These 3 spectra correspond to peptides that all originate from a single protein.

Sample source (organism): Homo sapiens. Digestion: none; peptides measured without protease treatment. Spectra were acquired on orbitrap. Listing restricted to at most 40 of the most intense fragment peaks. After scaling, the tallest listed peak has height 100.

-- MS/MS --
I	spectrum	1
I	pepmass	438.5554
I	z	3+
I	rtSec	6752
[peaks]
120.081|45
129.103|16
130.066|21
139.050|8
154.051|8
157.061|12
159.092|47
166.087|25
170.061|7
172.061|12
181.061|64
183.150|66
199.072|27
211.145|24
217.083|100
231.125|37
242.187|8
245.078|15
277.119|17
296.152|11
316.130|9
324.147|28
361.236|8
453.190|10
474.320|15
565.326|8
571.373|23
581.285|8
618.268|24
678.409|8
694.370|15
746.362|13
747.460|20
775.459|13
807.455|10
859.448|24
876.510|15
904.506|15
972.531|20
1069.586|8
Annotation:
- y1, 166.087
- y4, 618.268
- y5, 746.362
- y6, 859.448
- y7, 972.531
- y8, 1069.586
- b2, 245.078
- y2-18, 277.119
- a2, 217.083
- int HWE, 453.190
- int LKHW, 565.326
- int KHWE, 581.285
- int PLLKHW, 775.459
- imm(F), 120.081
- imm(W), 159.092
Best candidate: DEPLLKHWEF (firm)

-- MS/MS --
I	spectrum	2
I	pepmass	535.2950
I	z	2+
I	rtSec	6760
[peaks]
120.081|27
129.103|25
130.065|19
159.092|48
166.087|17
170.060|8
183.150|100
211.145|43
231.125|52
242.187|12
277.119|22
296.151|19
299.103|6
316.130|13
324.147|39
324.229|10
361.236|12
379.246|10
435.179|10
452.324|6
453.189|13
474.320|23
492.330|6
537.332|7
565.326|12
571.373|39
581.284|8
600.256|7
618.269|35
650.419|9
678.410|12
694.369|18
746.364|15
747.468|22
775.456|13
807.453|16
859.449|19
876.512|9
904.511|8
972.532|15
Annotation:
- y1, 166.087
- y4, 618.269
- y5, 746.364
- y6, 859.449
- y7, 972.532
- b2, 211.145
- b3, 324.229
- b4, 452.324
- b6, 775.456
- b7, 904.511
- y2-18, 277.119
- y4-18, 600.256
- b5-18, 571.373
- a2, 183.150
- a6, 747.468
- a7, 876.512
- int LK, 242.187
- int HW-28, 296.151
- int WE, 316.130
- int HW, 324.147
- int LKH, 379.246
- int HWE-18, 435.179
- int HWE, 453.189
- int LLKH, 492.330
- int LKHW, 565.326
- int KHWE, 581.284
- imm(F), 120.081
- imm(W), 159.092
Best candidate: PLLKHWEF (firm)

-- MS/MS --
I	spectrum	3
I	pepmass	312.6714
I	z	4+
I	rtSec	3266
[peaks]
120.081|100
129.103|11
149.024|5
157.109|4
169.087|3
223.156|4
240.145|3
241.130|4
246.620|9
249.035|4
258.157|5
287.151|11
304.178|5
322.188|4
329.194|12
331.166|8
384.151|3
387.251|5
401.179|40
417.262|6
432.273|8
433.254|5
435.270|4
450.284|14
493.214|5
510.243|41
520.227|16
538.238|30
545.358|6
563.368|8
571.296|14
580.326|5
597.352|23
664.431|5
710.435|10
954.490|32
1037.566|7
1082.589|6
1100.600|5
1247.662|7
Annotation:
- y3, 450.284
- y4, 597.352
- y5, 710.435
- b3, 401.179
- b4, 538.238
- b7, 954.490
- b8, 1082.589
- y3-18, 432.273
- y3-17, 433.254
- y4-17, 580.326
- b3-17, 384.151
- b4-18, 520.227
- a2, 258.157
- a4, 510.243
- precursor, 1247.662
- int FR, 304.178
- int LFR, 417.262
- int LFRK, 545.358
- imm(F), 120.081
Best candidate: REDHLFRKF (firm)

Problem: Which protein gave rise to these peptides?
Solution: HLA class II histocompatibility antigen, DR alpha chain (HLA-DRA, P01903).

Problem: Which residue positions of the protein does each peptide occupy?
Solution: REDHLFRKF (165-173), DEPLLKHWEF (196-205), PLLKHWEF (198-205).

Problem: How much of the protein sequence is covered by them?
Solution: 19 of 254 residues covered (7%).